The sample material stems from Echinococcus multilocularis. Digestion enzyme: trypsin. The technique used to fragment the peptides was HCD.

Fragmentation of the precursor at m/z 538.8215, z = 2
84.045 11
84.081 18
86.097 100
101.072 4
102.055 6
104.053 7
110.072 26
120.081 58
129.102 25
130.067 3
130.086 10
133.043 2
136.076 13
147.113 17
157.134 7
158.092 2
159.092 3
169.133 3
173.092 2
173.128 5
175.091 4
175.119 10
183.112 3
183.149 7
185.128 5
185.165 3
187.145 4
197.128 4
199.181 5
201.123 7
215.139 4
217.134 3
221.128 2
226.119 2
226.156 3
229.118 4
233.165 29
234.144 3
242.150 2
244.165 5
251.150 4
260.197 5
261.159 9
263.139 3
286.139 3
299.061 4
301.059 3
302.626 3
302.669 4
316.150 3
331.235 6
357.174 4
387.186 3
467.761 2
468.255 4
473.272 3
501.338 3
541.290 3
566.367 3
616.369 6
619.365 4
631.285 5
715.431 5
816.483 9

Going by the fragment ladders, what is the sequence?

A precursor at m/z 538.8215 with charge 2+ means a neutral mass of 1075.628 Da.

y series (read from the C-terminus; start 19.018, water plus a proton):
y1 147.113: +128.095 = K
y2 260.197: +113.084 = L/I
y3 331.235: +71.038 = A
y5 501.338: +170.103 = a mass that would fit A + V, or G + L/I
y6 616.369: +115.031 = D
y7 715.431: +99.062 = V
y8 816.483: +101.052 = T
From the last y ion to the whole peptide (MH+): 260.15 = a mass that would fit F + L/I

Putting the steps together: (260.15 Da)TVD(170.103 Da)ALK. This is not a full sequence. Read L as L or I.

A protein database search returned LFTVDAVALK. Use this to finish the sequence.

- LF: calculated 260.152, observed 260.15
- AV: calculated 170.106, observed 170.103
Whole peptide: calculated 1075.628 Da, measured 1075.628.

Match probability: 0.99
Fragment matches: imm. L/I (86.097), imm. F (120.081), a2 (233.165), y1-H2O (129.102), imm. K-NH3 (84.081), y1 (147.113), y1-NH3 (130.086), y8 (816.483), b2 (261.159), internal-AL-CO (157.134), internal-TV (201.123), y3 (331.235), y6 (616.369), internal-TV-CO (173.128), internal-AL (185.128), y2 (260.197), y7 (715.431), internal-DAVA (357.174), internal-VDA (286.139), y5 (501.338), internal-TVD (316.150), internal-TVDA (387.186), internal-TV-H2O (183.112), y9-H2O 2+ (473.272), internal-AVA (242.150)